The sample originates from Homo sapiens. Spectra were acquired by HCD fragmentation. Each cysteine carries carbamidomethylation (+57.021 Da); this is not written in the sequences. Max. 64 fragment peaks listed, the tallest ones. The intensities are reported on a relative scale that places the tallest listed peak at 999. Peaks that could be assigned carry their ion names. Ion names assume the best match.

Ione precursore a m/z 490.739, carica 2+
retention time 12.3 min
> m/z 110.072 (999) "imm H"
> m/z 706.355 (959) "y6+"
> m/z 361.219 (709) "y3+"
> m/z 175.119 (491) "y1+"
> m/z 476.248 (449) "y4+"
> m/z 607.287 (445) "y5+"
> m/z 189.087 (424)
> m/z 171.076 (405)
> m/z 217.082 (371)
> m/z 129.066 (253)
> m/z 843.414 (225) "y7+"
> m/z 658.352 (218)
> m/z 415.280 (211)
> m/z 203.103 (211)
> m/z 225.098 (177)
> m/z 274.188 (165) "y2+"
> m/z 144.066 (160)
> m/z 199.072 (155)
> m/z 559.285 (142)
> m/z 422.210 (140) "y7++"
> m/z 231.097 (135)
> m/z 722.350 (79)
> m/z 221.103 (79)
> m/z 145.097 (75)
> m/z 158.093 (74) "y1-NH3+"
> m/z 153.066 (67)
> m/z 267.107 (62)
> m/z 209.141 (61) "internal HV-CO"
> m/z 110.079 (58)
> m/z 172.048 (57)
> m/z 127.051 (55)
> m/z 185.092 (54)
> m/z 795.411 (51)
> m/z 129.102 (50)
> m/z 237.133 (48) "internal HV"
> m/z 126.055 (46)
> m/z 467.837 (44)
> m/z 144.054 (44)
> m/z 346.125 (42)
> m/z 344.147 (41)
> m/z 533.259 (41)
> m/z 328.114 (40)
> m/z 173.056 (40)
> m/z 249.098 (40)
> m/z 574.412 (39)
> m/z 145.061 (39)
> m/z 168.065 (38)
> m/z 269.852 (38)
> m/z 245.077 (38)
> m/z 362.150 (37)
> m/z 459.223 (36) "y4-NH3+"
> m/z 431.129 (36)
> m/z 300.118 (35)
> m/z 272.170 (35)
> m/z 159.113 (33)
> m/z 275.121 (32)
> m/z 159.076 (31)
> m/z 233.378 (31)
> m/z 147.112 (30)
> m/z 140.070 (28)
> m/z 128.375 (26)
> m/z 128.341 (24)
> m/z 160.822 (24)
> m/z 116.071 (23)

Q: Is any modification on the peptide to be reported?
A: None.

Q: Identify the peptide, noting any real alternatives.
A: HHVMDSVR (99%)

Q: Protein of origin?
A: Tetratricopeptide repeat protein 5 (TTC5, Q8N0Z6), residues 159 to 166.

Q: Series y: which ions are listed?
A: y1, y2, y3, y4, y5, y6 and y7.

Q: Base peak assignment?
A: That peak, m/z 110.072, is imm H: the immonium ion of histidine.

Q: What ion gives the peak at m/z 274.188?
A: The ion y2+ gives the peak at m/z 274.188; it corresponds to the last 2 residues (VR), charge 1+.